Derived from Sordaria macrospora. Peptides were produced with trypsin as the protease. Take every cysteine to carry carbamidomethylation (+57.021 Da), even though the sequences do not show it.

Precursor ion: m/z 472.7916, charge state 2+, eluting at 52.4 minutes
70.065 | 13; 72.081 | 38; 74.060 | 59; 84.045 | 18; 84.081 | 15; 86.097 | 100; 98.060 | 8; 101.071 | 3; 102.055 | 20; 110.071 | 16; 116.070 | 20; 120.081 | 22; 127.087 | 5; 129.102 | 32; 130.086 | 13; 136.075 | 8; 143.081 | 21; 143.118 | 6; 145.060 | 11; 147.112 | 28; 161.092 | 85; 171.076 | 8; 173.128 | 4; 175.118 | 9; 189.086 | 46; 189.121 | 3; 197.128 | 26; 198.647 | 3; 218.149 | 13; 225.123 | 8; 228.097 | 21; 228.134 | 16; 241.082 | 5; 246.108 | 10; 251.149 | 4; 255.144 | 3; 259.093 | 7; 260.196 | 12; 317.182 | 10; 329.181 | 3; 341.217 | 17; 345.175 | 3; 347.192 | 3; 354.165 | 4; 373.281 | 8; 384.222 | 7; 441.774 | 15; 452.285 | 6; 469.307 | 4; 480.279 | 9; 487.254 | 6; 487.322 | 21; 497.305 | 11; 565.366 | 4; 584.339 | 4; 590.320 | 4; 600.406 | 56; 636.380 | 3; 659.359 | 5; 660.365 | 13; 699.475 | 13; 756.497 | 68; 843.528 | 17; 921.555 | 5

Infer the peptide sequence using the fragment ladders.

Precursor: m/z 472.7916; charge: 2+; neutral mass: 943.569 Da.

y ladder (C-terminus first), start = water + proton (19.018):
y1 147.112: +128.094 = K
y2 260.196: +113.084 = L/I
y3 373.281: +113.085 = L/I
y4 487.322: +114.041 = N
y5 600.406: +113.084 = L/I
y6 699.475: +99.069 = V
y7 756.497: +57.022 = G
y8 843.528: +87.031 = S
Beyond the last y ion, up to the whole peptide (MH+): 101.05 = T

b series, read from the N-terminus, beginning at a proton (1.007):
b2 189.086: +188.079 = a gap that may be G + M, or S + T (this step gives no order)
b3 246.108: +57.022 = G
b4 345.175: +99.067 = V

The spectrum is assigned to TSGVLNLLK, calculated mass 943.570 Da. These steps cannot tell L from I.

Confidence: confident, 99%
Fragment assignments: 72.081 = imm(V); 74.060 = a1; 84.081 = imm(K-NH3); 86.097 = imm(L/I); 129.102 = y1-H2O; 130.086 = y1-NH3; 145.060 = internal SG; 147.112 = y1; 161.092 = a2; 171.076 = b2-H2O; 189.086 = b2; 228.097 = b3-H2O; 228.134 = internal LN; 246.108 = b3; 260.196 = y2; 317.182 = a4; 341.217 = internal LNL; 345.175 = b4; 373.281 = y3; 384.222 = internal GVLN; 487.322 = y4; 600.406 = y5; 699.475 = y6; 756.497 = y7; 843.528 = y8